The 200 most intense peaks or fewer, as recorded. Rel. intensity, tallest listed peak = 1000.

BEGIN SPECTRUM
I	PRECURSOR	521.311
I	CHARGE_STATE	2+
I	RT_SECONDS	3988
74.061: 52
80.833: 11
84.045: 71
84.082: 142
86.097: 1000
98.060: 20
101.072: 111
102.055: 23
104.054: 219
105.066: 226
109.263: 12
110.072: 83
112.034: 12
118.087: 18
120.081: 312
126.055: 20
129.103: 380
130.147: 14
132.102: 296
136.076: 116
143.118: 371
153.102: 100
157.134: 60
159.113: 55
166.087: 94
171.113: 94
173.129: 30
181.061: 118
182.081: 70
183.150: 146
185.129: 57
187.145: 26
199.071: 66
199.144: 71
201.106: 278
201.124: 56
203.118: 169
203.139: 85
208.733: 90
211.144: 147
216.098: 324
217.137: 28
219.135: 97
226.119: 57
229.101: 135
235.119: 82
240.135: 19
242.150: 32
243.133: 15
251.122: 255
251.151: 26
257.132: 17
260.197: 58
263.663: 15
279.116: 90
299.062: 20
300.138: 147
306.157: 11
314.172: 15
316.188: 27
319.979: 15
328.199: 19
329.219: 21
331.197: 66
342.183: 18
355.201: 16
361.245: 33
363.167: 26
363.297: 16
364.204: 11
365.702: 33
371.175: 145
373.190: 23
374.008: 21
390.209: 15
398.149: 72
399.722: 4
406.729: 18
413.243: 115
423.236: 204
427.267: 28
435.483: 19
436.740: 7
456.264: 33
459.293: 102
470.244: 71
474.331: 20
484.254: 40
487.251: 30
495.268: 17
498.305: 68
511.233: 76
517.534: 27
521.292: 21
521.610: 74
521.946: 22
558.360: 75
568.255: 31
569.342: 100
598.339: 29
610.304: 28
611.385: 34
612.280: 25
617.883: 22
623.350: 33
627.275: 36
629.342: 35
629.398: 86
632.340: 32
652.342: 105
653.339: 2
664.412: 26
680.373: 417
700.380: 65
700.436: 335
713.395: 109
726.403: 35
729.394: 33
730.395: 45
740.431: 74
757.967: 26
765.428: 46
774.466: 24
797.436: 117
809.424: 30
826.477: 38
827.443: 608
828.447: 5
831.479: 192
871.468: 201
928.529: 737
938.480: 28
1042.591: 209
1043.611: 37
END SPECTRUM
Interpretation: IPMAAVKQAL, 99%
PTMs: none; Elemental formula: C47H84N12O12S; Calculated mass: 1040.6052 Da; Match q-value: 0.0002; Protein match: Bcl-2-like protein 1 (BCL2L1, Q07817); Location: 81-90; Organism: Homo sapiens; Residues whose order the peaks leave open: none
Peak labels: 84.045 immonium Q-NH3, 84.082 immonium K-NH3, 86.097 immonium L/I, 101.072 immonium Q, 104.054 immonium M, 132.102 y1, 183.150 a2, 185.129 y2-H2O, 203.139 y2, 211.144 b2, 242.150 AAV internal, 300.138 PMA internal, 314.172 y3-NH3, 328.199 KQA internal, 331.197 y3, 342.183 b3, 371.175 PMAA internal, 373.190 MAAV internal, 427.267 AVKQ internal, 456.264 a5, 459.293 y4, 470.244 PMAAV internal, 484.254 b5, 558.360 y5, 598.339 PMAAVK internal, 629.398 y6, 700.436 y7, 831.479 y8, 928.529 y9

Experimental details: Organism of origin: Homo sapiens. Sample conditions: material: ovarian tumor tissue; clinical group: high-grade serous ovarian carcinoma; extract: MHC class I immunoprecipitated peptides (W6/32). Prep note: protease digestion skipped. Run on Q Exactive HF.